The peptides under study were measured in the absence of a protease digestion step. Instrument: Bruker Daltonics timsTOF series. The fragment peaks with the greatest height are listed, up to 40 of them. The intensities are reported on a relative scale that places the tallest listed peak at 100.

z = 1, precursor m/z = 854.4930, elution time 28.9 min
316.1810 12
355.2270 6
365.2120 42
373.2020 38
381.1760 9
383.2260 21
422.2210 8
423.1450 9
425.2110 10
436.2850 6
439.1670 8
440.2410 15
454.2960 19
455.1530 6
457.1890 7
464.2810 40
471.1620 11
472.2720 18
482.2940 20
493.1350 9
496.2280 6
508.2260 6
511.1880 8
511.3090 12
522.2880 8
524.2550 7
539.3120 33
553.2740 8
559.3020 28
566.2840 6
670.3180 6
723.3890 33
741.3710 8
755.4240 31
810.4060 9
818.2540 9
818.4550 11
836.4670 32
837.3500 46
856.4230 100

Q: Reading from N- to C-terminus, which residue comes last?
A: L/I (leucine or isoleucine).

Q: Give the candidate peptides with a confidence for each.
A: VPVSVGPSL
Confidence: 0.99
Lower-ranked matches: none close

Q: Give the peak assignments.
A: 316.1810 y3, 355.2270 a4, 365.2120 b4-18, 373.2020 y4, 383.2260 b4, 440.2410 PVSVG internal, 454.2960 a5, 464.2810 b5-18, 472.2720 y5, 482.2940 b5, 539.3120 b6, 559.3020 y6, 723.3890 b8, 755.4240 y8, 836.4670 precursor-18

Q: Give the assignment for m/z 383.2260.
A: Peak m/z 383.2260 -> b4: the first 4 residues (VPVS), charge 1+.

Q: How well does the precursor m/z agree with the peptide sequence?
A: The theoretical m/z is 854.4982, which gives an error of -6.1 ppm.

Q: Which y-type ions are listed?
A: y3, y4, y5, y6 and y8.